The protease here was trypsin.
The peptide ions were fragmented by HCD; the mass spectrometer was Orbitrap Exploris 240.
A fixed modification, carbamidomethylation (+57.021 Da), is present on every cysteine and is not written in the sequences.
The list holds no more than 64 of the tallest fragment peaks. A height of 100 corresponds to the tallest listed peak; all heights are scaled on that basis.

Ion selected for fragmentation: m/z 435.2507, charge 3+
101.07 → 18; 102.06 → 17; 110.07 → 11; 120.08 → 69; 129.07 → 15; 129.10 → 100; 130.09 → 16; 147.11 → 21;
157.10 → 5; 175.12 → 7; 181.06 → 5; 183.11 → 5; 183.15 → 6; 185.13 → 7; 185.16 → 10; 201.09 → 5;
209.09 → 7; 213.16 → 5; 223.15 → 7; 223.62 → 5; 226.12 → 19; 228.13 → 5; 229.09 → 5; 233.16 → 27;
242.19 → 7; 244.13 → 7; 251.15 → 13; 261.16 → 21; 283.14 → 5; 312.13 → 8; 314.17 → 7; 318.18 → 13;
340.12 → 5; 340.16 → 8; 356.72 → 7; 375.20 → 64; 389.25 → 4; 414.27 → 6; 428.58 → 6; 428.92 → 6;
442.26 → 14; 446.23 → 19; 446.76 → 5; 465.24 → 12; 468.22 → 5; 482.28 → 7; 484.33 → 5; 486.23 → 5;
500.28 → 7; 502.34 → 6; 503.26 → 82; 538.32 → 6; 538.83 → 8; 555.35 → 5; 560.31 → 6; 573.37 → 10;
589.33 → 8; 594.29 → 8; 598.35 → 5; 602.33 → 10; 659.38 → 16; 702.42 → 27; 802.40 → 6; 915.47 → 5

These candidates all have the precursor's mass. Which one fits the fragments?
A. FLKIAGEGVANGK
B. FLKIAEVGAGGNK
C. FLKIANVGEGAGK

Chosen: B (FLKIAEVGAGGNK).

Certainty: confident, 99%
Annotation:
* 101.07 = int. GA-CO
* 102.06 = imm(E)
* 120.08 = imm(F)
* 129.07 = int. GA
* 129.10 = y1-H2O
* 130.09 = y1-NH3
* 147.11 = y1
* 157.10 = int. VG
* 185.13 = int. IA
* 201.09 = int. AE
* 223.62 = y5++
* 228.13 = int. VGA
* 229.09 = int. GGN
* 233.16 = a2
* 242.19 = int. LK
* 244.13 = y2-NH3
* 261.16 = b2
* 318.18 = y3
* 375.20 = y4
* 389.25 = b3
* 442.26 = int. KIAE
* 484.33 = b4-H2O
* 486.23 = y6-NH3
* 502.34 = b4
* 503.26 = y6
* 573.37 = b5
* 602.33 = y7
* 702.42 = b6
* 802.40 = y9